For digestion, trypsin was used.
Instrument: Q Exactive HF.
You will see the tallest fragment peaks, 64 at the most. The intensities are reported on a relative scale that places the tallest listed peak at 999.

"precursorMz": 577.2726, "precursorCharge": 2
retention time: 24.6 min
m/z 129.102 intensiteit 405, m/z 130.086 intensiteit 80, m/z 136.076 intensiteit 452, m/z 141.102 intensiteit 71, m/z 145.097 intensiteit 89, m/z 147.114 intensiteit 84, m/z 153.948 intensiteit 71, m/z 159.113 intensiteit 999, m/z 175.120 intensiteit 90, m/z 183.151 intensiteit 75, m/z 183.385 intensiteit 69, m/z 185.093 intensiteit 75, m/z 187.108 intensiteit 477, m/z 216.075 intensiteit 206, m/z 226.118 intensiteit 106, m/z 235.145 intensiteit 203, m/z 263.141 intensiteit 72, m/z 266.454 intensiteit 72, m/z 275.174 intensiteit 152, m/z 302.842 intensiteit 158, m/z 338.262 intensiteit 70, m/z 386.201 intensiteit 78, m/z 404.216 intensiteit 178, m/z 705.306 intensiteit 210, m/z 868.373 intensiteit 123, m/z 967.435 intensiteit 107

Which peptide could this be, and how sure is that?
SVVYEGDEGAK
Certainty: secure
Runners-up: none

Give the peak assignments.
129.102 -> y1-18, 130.086 -> y1-17, 136.076 -> imm Y, 147.114 -> y1, 159.113 -> a2, 187.108 -> b2, 235.145 -> VY-28 internal, 263.141 -> VY internal, 275.174 -> y3, 386.201 -> y4-18, 404.216 -> y4, 705.306 -> y7, 868.373 -> y8, 967.435 -> y9

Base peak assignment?
m/z 159.113 is assigned as a2, that is, the first 2 residues (SV), charge 1+, minus CO.